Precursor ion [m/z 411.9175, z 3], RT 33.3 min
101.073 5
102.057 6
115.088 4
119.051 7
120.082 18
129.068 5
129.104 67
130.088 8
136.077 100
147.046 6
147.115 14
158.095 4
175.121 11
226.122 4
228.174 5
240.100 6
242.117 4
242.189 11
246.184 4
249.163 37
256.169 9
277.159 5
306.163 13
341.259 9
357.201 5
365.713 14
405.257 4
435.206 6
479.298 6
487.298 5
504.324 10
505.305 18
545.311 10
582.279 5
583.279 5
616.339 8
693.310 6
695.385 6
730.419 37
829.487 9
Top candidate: YIKVPQGTTVK (almost certain, 99%)
Modifications: none
Calculated mass: 1232.7129 Da
Precursor mass error: +14.4 ppm
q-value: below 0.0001
Neutral mass: 1232.731 Da
Residues whose order the peaks leave open: Y1-I2, P5-Q6, G7-T9
Peak identities:
Imm-Q 101.073
y1-H2O 129.104
y1-NH3 130.088
Imm-Y 136.077
y1 147.115
internal-PQ 226.122
y2-H2O 228.174
internal-IK 242.189
y2 246.184
a2 249.163
b2 277.159
internal-IKV 341.259
y7-NH3++ 357.201
y7++ 365.713
b3 405.257
y9++ 479.298
b4-NH3 487.298
b4 504.324
y5 505.305
y6-NH3 616.339
y7 730.419
y8 829.487

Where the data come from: Sample conditions: material: bacterial cells; medium: meat simulation medium; time: exponential growth phase. The peptides come from proteins digested with trypsin. Fragment spectra were generated by HCD and measured on Q Exactive HF-X.